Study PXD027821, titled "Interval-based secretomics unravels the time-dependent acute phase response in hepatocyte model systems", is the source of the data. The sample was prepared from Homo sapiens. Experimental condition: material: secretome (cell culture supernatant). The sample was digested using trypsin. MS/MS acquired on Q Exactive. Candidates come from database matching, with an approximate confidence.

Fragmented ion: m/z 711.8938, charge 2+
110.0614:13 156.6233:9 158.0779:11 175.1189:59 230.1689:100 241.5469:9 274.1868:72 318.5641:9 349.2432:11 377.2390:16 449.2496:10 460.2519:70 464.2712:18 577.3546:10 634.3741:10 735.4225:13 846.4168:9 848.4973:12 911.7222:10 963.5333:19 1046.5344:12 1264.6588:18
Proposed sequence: [TMT6plex]-FSIGTIDGEVR [0.99]
Modified residues: a TMT 6/10/11-plex tag on the N-terminus
Mass error: +0.9 ppm
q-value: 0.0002
Measured neutral mass: 1421.773 Da
Order taken from the database: G8-E9
Annotation:
110.0614 13 unknown
156.6233 9 unknown
158.0779 11 unknown
175.1189 59 y1
230.1689 100 intact tag
241.5469 9 unknown
274.1868 72 y2
318.5641 9 unknown
349.2432 11 a1
377.2390 16 b1
449.2496 10 unknown
460.2519 70 y4
464.2712 18 b2
577.3546 10 b3
634.3741 10 b4
735.4225 13 b5
846.4168 9 unknown
848.4973 12 b6
911.7222 10 unknown
963.5333 19 b7
1046.5344 12 y10
1264.6588 18 unknown